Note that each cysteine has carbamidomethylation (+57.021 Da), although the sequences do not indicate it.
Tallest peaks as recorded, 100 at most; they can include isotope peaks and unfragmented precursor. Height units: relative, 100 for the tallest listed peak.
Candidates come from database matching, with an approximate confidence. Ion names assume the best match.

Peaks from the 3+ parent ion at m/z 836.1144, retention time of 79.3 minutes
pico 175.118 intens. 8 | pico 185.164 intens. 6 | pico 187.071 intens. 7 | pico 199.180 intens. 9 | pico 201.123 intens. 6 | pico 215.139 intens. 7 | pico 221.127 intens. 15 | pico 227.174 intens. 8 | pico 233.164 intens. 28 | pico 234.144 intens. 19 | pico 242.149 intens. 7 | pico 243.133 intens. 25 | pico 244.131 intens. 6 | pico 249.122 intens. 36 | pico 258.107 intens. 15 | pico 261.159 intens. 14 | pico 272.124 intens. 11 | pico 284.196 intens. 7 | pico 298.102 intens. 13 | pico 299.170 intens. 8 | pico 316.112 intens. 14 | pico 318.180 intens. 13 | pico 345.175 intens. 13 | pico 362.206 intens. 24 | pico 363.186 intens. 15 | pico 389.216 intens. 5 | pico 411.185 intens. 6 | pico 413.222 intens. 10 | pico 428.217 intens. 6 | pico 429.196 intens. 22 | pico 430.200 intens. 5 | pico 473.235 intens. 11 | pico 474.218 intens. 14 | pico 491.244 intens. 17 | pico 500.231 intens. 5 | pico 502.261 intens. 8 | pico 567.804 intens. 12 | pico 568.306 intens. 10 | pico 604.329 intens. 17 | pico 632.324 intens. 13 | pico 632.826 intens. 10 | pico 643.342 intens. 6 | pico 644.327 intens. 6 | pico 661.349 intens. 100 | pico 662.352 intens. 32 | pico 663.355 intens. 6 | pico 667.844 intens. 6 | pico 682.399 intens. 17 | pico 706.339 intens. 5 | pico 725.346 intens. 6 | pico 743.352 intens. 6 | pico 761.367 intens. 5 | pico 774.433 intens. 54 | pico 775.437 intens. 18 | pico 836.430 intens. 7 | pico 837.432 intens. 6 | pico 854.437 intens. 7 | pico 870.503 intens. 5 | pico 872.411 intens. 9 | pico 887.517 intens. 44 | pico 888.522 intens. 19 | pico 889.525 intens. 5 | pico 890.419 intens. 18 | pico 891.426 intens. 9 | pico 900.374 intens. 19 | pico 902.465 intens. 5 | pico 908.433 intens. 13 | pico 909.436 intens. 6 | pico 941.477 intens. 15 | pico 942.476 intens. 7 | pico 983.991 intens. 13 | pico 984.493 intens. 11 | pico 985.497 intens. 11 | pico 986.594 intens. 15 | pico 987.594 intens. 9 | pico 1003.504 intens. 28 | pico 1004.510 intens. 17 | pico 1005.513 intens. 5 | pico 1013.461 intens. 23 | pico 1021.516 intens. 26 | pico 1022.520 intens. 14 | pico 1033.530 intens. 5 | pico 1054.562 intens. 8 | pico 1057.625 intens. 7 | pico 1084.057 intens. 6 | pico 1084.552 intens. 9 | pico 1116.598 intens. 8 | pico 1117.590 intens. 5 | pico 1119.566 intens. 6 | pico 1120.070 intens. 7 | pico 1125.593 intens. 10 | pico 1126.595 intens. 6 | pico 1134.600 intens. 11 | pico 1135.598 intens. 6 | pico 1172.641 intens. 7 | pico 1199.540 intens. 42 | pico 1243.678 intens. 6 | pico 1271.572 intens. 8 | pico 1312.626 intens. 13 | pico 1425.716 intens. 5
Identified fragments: {"234.144": "y2+", "363.186": "y3+", "491.244": "y4+", "604.329": "y5+", "661.349": "y6+", "774.433": "y7+", "887.517": "y8+", "986.594": "y9+", "1057.625": "y10+", "1172.641": "y11+", "1243.678": "y12+", "261.159": "b2+", "318.180": "b3+", "389.216": "b4+", "706.339": "b7+", "908.433": "b9+", "1021.516": "b10+", "1134.600": "b11+", "345.175": "y3-H2O+", "473.235": "y4-H2O+", "474.218": "y4-NH3+", "643.342": "y6-H2O+", "644.327": "y6-NH3+", "890.419": "b9-H2O+", "1003.504": "b10-H2O+", "1116.598": "b11-H2O+", "233.164": "a2+", "187.071": "AD internal", "199.180": "IL-CO internal", "215.139": "TI internal", "227.174": "IL internal", "242.149": "LQ internal", "243.133": "LE internal", "258.107": "QE internal", "284.196": "AVL internal", "298.102": "EAD-H2O internal", "299.170": "GLQ internal", "316.112": "EAD internal", "429.196": "LEAD internal", "430.200": "LEAD internal iso1", "662.352": "y6+ iso1", "663.355": "y6+ iso2", "775.437": "y7+ iso1", "888.522": "y8+ iso1", "889.525": "y8+ iso2", "891.426": "b9-H2O+ iso1", "909.436": "b9+ iso1", "987.594": "y9+ iso1", "1004.510": "b10-H2O+ iso1", "1005.513": "b10-H2O+ iso2", "1022.520": "b10+ iso1", "1135.598": "b11+ iso1"}
Top candidate: FLGATTDTTILEADAVLLGLQESK, probability 99%
PTMs: none; Calculated mass: 2505.3214 Da; Mass error: -0.0 ppm

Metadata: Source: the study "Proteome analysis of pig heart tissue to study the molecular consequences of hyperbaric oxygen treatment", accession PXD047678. The sample was sourced from Sus scrofa domesticus. Conditions of this sample: material: heart tissue (left ventricle); treatment: control (normobaric ventilation); extract: Triton X-100 insoluble pellet (myofilaments). Enzyme: trypsin. Fragmentation by HCD; spectra measured on Q Exactive.